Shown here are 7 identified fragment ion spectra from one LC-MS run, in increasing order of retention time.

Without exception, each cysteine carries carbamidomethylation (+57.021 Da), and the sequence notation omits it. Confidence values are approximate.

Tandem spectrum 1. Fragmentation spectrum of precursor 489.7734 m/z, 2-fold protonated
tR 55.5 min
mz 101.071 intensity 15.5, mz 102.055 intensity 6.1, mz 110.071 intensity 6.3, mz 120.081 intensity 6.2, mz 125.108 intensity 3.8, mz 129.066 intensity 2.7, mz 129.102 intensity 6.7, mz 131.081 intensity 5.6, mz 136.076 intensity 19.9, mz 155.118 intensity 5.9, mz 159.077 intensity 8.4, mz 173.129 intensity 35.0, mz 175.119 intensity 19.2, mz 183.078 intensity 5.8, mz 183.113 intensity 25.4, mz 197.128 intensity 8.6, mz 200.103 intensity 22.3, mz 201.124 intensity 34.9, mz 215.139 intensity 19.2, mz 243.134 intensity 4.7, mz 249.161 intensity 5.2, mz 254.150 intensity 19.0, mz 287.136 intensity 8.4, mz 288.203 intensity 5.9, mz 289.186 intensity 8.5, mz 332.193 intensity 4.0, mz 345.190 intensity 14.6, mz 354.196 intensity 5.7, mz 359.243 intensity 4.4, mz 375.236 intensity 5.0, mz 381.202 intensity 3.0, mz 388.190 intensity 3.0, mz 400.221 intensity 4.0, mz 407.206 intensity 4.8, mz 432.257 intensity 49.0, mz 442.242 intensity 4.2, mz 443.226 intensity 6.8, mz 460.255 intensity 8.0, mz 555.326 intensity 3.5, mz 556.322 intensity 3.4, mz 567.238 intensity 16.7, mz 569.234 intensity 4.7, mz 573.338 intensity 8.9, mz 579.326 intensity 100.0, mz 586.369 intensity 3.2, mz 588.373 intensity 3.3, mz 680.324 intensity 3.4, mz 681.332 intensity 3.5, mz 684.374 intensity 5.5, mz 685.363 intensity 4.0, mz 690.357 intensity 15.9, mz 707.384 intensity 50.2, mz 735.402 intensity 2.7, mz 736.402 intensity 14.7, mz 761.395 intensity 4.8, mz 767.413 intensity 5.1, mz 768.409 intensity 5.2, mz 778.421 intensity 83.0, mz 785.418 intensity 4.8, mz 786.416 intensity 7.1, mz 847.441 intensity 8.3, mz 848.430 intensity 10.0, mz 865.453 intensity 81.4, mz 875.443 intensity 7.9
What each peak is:
101.071  immonium Q
120.081  immonium F
131.081  int SA-CO
159.077  int SA
173.129  a2
175.119  y1
183.113  b2-H2O
200.103  int AQ
201.124  b2
254.150  b3-H2O
287.136  int SAQ
288.203  y2
345.190  y6-H2O(2+)
354.196  y6(2+)
375.236  y3
381.202  y7-NH3(2+)
400.221  b4
432.257  y4
579.326  y5
690.357  y6-NH3
707.384  y6
761.395  y7-NH3
778.421  y7
786.416  b8-H2O
847.441  y8-H2O
848.430  y8-NH3
865.453  y8
Match: LSAQFGSLR
Estimated probability: 99%

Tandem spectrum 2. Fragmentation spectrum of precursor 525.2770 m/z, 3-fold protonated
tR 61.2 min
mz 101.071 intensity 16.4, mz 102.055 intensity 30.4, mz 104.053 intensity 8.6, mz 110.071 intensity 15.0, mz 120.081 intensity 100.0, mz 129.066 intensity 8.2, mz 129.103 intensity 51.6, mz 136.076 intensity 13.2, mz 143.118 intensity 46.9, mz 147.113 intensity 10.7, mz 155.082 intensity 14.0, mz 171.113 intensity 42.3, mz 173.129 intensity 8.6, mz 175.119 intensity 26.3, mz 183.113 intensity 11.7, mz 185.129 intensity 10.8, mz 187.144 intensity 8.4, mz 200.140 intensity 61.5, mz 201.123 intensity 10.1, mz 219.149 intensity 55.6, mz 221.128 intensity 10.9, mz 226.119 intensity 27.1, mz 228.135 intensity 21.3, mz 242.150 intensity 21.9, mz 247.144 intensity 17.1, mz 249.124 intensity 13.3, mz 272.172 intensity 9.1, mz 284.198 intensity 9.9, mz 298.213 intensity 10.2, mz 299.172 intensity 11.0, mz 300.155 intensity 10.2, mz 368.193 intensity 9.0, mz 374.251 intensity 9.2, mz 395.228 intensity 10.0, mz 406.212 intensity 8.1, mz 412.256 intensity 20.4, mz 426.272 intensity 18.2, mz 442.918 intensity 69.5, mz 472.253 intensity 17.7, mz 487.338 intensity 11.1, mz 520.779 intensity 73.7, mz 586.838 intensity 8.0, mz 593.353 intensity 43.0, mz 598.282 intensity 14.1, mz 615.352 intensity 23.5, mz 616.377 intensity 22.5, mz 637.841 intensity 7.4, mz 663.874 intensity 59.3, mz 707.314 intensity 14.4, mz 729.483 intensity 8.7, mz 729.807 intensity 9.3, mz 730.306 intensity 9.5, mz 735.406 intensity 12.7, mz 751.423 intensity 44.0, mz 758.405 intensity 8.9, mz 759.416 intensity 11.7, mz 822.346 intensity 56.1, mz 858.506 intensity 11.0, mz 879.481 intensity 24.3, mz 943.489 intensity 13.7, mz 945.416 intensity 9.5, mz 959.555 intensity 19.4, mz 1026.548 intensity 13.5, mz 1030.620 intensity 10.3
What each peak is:
101.071  immonium Q
102.055  immonium E
110.071  immonium H
120.081  immonium F
143.118  a2
171.113  b2
175.119  y1
300.155  b3
593.353  y5
637.841  y11(2+)
751.423  y7
879.481  y8
1026.548  y9
Match: VAEFTFQGTPAHLR
Estimated probability: 99%
Another precursor seems to contribute: FVPGAAATEIELAKR (3+), giving b2 247.144, y3 374.251, b5 472.253, y4 487.338, y5 616.377, y7 858.506, y8 959.555

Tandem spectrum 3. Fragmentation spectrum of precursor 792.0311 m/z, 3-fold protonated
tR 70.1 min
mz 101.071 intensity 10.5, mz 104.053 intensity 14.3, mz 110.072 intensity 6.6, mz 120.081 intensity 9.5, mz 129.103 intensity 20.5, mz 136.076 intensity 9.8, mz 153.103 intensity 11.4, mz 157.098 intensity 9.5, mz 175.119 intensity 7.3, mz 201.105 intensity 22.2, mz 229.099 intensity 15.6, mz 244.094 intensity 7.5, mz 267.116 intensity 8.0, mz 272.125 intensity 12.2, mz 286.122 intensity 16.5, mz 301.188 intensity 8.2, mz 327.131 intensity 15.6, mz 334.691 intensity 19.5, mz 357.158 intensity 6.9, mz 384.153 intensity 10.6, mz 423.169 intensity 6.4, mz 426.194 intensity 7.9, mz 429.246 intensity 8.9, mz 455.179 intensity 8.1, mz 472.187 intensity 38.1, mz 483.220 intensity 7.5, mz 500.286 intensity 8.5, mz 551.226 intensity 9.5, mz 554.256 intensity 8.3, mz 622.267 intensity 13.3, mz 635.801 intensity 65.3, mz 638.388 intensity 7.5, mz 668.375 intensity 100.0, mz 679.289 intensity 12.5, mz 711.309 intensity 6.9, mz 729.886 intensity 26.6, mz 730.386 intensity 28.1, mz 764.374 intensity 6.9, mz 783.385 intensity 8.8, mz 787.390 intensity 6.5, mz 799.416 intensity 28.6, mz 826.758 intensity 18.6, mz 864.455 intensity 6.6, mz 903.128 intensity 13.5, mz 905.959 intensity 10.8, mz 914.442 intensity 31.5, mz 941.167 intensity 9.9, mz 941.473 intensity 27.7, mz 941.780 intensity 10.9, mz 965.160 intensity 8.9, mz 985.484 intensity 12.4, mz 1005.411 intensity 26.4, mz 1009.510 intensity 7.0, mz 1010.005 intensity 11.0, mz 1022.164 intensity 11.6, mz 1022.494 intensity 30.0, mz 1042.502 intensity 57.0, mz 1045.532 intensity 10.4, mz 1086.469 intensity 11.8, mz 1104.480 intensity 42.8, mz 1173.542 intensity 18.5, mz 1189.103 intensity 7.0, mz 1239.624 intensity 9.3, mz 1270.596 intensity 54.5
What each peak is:
101.071  immonium Q
104.053  immonium M
129.103  y1-H2O
136.076  immonium Y
201.105  int PM-CO
229.099  int PM
244.094  int GAD
267.116  a2
272.125  int GDV
286.122  int PMG
301.188  y3
327.131  int PGGD
334.691  y8(2+)
357.158  int PMGA
423.169  b3
429.246  y5
472.187  int PMGAD
500.286  y6
551.226  b5
622.267  b6
635.801  y14(2+)
668.375  y8
679.289  b7
799.416  y9
914.442  y10
985.484  y11
1005.411  b11
1042.502  y12
1086.469  b12-H2O
1104.480  b12
1173.542  y13
1270.596  y14
Match: MYQGAAGPGGDVPMGADMPAAGAGPK
Estimated probability: 99%

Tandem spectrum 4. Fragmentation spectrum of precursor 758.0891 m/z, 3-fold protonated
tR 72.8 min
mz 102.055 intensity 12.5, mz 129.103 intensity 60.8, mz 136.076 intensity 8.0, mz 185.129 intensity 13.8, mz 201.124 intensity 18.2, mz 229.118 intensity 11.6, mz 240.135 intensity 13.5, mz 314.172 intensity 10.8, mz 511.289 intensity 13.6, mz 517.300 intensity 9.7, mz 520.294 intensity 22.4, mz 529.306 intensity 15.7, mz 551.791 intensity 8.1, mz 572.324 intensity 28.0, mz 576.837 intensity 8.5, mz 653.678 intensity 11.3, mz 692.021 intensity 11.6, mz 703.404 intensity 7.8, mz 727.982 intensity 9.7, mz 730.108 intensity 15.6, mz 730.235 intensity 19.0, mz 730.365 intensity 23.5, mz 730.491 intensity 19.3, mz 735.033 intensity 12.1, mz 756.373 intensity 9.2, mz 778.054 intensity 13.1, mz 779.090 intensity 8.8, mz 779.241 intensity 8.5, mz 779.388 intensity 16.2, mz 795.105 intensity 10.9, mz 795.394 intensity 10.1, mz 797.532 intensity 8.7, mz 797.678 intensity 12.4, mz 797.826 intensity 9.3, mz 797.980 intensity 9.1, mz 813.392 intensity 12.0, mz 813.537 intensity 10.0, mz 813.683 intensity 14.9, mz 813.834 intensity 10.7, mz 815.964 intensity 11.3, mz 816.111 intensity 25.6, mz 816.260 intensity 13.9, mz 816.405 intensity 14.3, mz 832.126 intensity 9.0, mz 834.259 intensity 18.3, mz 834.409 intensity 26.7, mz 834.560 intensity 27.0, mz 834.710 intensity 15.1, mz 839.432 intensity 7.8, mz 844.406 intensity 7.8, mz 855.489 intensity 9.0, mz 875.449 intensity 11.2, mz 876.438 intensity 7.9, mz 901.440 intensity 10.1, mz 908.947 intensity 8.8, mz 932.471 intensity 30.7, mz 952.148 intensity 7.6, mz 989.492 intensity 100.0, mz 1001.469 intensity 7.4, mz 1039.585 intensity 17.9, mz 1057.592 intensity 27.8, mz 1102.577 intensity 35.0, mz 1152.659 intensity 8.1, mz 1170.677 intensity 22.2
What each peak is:
102.055  immonium E
129.103  y1-H2O
185.129  b2
314.172  b3
517.300  y5
520.294  b11-H2O(2+)
551.791  y12(2+)
576.837  b12-H2O(2+)
703.404  y7
855.489  b9
875.449  y9
932.471  y10
989.492  y11
1039.585  b11-H2O
1057.592  b11
1102.577  y12
1152.659  b12-H2O
1170.677  b12
Match: LAELSGKGVTTIIGGGDSVAAVEK
Estimated probability: 90%

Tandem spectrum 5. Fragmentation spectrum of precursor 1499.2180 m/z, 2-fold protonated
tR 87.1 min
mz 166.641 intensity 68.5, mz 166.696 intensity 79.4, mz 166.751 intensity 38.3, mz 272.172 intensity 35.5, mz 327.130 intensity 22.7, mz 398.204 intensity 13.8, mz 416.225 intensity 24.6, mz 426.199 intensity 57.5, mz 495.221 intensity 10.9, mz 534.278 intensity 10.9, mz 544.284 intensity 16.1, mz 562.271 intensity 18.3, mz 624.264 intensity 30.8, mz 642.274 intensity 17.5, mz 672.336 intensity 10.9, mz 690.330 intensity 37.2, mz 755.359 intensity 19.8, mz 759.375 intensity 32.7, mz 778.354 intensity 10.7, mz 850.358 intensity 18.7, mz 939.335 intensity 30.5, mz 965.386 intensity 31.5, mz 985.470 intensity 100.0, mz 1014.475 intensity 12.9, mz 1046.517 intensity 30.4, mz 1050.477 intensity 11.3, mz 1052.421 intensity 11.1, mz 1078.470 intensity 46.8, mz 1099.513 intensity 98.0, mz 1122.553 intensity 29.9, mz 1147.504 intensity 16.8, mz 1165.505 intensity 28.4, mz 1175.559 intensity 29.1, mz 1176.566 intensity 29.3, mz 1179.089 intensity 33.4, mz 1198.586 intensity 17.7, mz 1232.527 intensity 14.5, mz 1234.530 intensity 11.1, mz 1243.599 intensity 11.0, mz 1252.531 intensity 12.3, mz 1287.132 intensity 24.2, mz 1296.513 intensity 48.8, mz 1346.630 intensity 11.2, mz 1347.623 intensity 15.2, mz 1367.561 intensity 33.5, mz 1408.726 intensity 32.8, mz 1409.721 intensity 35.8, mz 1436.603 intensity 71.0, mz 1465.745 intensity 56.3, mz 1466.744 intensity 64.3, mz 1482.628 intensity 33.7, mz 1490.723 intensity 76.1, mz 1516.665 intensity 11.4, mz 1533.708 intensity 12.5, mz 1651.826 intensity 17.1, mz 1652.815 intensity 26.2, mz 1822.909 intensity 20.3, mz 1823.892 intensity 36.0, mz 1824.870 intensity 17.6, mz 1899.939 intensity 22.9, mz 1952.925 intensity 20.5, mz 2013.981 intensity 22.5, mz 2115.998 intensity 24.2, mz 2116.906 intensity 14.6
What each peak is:
272.172  y2
327.130  b3
398.204  a4
416.225  y4
426.199  b4
495.221  b5-H2O
544.284  y5
624.264  b6-H2O
642.274  b6
755.359  b7
759.375  y7
985.470  y9
1046.517  b9
1099.513  y10
1175.559  b10
1176.566  b10 isotope
1198.586  y11
1346.630  b12
1347.623  b12 isotope
1408.726  y13
1409.721  y13 isotope
1465.745  y14
1466.744  y14 isotope
1651.826  y15
1652.815  y15 isotope
Match: (-17.03)-QSQVSELKYEGNWGPLVNPESQQGSPR
Estimated probability: 99%

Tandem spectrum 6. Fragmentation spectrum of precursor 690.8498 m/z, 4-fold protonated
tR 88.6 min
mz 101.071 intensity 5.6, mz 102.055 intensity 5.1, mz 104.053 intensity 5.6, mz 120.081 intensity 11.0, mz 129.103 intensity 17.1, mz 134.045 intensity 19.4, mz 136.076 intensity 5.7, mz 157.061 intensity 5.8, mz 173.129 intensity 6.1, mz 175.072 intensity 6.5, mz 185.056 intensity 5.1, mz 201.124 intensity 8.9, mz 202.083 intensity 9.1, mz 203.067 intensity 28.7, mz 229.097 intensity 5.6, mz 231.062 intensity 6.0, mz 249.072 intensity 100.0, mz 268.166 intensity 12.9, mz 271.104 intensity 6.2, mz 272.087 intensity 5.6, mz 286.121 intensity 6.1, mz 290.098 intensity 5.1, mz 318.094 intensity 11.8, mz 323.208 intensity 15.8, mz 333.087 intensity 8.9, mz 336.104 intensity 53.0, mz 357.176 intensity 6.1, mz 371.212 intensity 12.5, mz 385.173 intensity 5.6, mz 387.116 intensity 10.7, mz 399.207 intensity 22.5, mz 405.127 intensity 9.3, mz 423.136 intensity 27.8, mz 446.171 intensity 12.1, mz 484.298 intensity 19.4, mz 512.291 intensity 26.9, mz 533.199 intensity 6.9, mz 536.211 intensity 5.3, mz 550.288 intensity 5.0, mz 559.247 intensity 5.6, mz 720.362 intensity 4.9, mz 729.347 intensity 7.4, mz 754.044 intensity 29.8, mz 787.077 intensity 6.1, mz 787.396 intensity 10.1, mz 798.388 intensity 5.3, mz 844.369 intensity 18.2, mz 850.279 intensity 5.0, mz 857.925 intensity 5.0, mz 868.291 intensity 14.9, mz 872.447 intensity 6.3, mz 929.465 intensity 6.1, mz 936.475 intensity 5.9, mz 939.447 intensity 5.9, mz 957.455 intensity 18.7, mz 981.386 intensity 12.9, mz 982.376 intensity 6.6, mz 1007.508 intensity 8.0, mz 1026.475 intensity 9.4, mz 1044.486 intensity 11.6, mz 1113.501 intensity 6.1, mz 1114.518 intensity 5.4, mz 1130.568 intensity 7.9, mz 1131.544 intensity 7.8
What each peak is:
102.055  immonium E
120.081  immonium F
129.103  y1-H2O
136.076  immonium Y
185.056  b2-NH3
201.124  y2-NH3
202.083  b2
271.104  b3-H2O
272.087  b3-NH3
385.173  b4-NH3
720.362  b13(2+)
754.044  y20(3+)
787.077  y21(3+)
936.475  y8
1007.508  y9
1130.568  y20(2+)
Match: SNSLVPYELHEVADAKAEVIDDFAK
Estimated probability: 90%
Another precursor seems to contribute: LGPMIGCDLSSDD (2+), giving y1 134.045, y2 249.072, b3 268.166, y3 336.104, b4 399.207, y4 423.136, b5 512.291, b7 729.347, b8 844.369, b9 957.455, y9 981.386, b10 1044.486

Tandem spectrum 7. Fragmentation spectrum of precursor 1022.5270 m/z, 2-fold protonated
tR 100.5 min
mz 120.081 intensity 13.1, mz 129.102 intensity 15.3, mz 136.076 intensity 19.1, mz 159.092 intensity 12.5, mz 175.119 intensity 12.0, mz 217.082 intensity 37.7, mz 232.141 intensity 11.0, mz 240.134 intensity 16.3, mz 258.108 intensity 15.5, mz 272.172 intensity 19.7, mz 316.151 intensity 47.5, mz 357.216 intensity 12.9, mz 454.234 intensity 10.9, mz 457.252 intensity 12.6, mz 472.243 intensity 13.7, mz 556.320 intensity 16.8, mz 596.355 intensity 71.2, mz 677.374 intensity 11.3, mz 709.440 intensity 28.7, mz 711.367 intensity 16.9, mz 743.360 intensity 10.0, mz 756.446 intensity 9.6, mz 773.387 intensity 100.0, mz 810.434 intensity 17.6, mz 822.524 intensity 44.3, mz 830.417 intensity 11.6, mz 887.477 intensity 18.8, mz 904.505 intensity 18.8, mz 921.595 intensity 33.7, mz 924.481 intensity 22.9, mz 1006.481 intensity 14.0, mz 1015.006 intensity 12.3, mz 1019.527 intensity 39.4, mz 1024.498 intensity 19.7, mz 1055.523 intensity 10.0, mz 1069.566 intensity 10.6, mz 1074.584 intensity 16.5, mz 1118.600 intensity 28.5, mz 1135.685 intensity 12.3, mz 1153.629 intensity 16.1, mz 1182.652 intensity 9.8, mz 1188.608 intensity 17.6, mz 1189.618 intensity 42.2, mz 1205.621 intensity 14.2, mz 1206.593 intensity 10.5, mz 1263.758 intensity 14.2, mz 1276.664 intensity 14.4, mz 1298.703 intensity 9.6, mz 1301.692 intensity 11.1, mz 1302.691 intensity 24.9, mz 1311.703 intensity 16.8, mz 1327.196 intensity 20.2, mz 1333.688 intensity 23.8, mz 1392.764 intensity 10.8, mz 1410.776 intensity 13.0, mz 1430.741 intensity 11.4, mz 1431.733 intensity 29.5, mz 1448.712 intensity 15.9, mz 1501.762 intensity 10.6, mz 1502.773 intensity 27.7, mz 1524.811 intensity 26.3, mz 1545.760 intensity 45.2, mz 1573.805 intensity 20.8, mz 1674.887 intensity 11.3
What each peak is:
175.119  y1
258.108  b3
272.172  y2
454.234  b5-H2O
457.252  y4
472.243  b5
556.320  y5
743.360  b8
756.446  y7
887.477  y8
1188.608  y11
1301.692  y12
1430.741  y13
1501.762  y14
Match: AGELTAAELDSVMTVVANPR
Estimated probability: 90%

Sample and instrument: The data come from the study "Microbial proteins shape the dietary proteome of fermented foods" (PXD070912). The sample: material: tempeh; extract: SDS lysate, S-Trap tryptic peptides. Enzymatic digestion was performed using trypsin. Fragmentation was carried out by HCD, with Orbitrap Exploris 480 as the instrument.